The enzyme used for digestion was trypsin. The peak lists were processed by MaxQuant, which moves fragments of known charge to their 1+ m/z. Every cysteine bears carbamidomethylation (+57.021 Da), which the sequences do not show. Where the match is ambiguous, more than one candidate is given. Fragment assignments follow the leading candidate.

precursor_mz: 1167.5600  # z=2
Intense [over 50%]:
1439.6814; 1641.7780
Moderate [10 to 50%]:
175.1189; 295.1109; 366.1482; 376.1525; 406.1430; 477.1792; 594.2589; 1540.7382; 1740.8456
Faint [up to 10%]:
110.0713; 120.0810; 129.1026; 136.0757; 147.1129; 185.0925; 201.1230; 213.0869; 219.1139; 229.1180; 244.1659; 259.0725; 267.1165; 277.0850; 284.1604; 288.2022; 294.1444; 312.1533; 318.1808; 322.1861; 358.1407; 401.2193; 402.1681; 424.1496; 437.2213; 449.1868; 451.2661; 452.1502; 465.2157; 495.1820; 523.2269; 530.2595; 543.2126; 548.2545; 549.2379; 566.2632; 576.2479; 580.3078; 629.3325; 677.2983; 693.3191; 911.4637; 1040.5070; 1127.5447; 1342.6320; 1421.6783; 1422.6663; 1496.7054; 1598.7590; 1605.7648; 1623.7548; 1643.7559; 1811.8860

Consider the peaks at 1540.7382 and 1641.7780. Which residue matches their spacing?
The match is threonine (T): gap 101.0398, residue mass 101.0477.

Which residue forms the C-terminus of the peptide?
That is arginine (R).

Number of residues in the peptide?
Peptide length = 20 residues.

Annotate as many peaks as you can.
m/z 175.1189: y1 +R
m/z 288.2022: y2 +L
m/z 451.2661: y3 +Y
m/z 580.3078: y4 +E
m/z 911.4637: y7 +SML
m/z 1040.5070: y8 +E
m/z 1127.5447: y9 +S
m/z 1342.6320: y11 +SQ
m/z 1439.6814: y12 +P
m/z 1540.7382: y13 +T
m/z 1641.7780: y14 +T
m/z 1740.8456: y15 +V
m/z 1811.8860: y16 +A
m/z 229.1180: b2 +VE
m/z 376.1525: b3 +M(+15.99)
m/z 523.2269: b4 +F
m/z 594.2589: b5 +A
m/z 1421.6783: y12-H2O
m/z 1422.6663: y12-NH3
m/z 1623.7548: y14-H2O
m/z 312.1533: b3-CH4SO
m/z 358.1407: b3-H2O
m/z 530.2595: b5-CH4SO
m/z 576.2479: b5-H2O
m/z 629.3325: b6-CH4SO
m/z 201.1230: a2
m/z 566.2632: a5
m/z 185.0925: internal PS
m/z 219.1139: internal FA
m/z 259.0725: internal EM(+15.99)-H2O
m/z 267.1165: internal M(+15.99)F-CO
m/z 277.0850: internal EM(+15.99)
m/z 295.1109: internal M(+15.99)F
m/z 318.1808: internal FAV
m/z 366.1482: internal M(+15.99)FA
m/z 465.2157: internal M(+15.99)FAV
m/z 120.0810: immonium F
m/z 136.0757: immonium Y

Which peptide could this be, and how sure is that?
1. VEM(+15.99)FAVTTPSQSESMLEYLR: 90%

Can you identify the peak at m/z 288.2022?
m/z 288.2022 corresponds to y2, i.e. the last 2 residues (LR), charge 1+.

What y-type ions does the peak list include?
y1, y2, y3, y4, y7, y8, y9, y11, y12, y13, y14, y15 and y16.